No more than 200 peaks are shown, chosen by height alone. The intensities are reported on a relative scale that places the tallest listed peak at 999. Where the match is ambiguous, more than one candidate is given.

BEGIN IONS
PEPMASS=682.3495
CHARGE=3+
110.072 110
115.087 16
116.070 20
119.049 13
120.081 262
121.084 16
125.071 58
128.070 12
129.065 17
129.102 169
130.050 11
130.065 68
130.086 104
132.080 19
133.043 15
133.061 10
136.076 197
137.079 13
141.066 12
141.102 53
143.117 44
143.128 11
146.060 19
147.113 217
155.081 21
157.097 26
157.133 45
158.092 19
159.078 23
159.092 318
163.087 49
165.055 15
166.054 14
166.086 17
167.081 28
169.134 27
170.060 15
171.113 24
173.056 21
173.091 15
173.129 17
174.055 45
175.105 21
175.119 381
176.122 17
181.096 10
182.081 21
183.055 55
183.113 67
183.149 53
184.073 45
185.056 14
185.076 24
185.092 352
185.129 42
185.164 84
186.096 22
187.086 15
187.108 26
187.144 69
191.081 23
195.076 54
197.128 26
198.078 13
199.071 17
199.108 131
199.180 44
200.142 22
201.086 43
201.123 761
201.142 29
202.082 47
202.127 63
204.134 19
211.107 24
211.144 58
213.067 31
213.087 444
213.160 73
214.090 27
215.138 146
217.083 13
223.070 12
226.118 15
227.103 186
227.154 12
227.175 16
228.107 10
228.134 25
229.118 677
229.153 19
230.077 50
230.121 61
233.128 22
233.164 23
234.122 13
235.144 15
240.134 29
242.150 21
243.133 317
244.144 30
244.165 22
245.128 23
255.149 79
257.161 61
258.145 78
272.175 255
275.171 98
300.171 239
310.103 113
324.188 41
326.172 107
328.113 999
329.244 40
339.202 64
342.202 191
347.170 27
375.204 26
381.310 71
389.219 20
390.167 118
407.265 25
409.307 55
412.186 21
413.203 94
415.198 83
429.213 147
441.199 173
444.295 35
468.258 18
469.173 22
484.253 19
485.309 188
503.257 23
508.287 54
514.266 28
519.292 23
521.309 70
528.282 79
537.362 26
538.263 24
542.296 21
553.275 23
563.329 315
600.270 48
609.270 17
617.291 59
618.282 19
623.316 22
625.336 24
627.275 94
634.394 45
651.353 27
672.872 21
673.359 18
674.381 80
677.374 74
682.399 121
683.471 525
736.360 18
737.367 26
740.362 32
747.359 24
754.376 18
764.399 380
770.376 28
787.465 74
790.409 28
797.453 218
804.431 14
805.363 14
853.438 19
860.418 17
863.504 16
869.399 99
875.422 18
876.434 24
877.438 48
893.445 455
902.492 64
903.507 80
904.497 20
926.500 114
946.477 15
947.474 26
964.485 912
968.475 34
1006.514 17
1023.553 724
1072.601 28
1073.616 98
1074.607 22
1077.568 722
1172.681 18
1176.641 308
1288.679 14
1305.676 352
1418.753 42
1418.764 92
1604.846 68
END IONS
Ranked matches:
#1 DPDLWLEVLAESNPYKR [almost certain, 99%]
Mods: none | Calculated monoisotopic mass: 2044.0266 Da | Mass error: +0.1 ppm | Matched intensity: 60% | Residues whose order the peaks leave open: D1-P2, P14-K16
Peak identities:
  136.076 imm. Y
  137.079 imm. Y 13C
  157.133 int LA-CO
  158.092 y1-NH3+
  159.092 imm. W
  173.091 int AE-CO
  175.119 y1+
  176.122 y1+ 13C
  184.073 int SN-H2O
  185.092 a2+
  185.129 int LA
  185.164 int VL-CO
  186.096 a2+ 13C
  195.076 b2-H2O+
  199.071 int ES-H2O
  201.086 int AE
  201.123 int DL-CO
  202.082 int SN
  202.127 int DL-CO 13C
  213.087 b2+
  213.160 int VL
  214.090 b2+ 13C
  215.138 int LE-CO
  217.083 int ES
  229.118 int DL
  230.121 int DL 13C
  243.133 int LE
  272.175 int LW-CO
  300.171 int LW
  310.103 b3-H2O+
  326.172 int PDL
  328.113 b3+
  342.202 int LEV
  389.219 int PYK
  413.203 a4+
  415.198 int DLW
  429.213 int WLE
  441.199 b4+
  528.282 int DLWL
  542.296 int LWLE
  563.329 y4+
  609.270 b5-H2O+
  625.336 int PDLWL
  627.275 b5+
  677.374 y5+
  740.362 b6+
  754.376 int PDLWLE
  764.399 y6+
  869.399 b7+
  876.434 y7-NH3+
  893.445 y7+
  946.477 y8-H2O+
  964.485 y8+
  968.475 b8+
  1077.568 y9+
  1176.641 y10+
  1305.676 y11+
  1418.764 y12+
  1604.846 y13+

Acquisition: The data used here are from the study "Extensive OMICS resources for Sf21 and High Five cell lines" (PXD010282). The study's record names Spodoptera frugiperda and Trichoplusia ni. Sample conditions: strain: Sf21; material: cells; extract: tryptic peptides, high pH reversed-phase prefractionated; method: MaxQuant Andromeda peak list, HCD FTMS. Proteins were cut into peptides with trypsin. These are deconvoluted peaks, so an ion of higher charge, the precursor included, can appear at its 1+ m/z.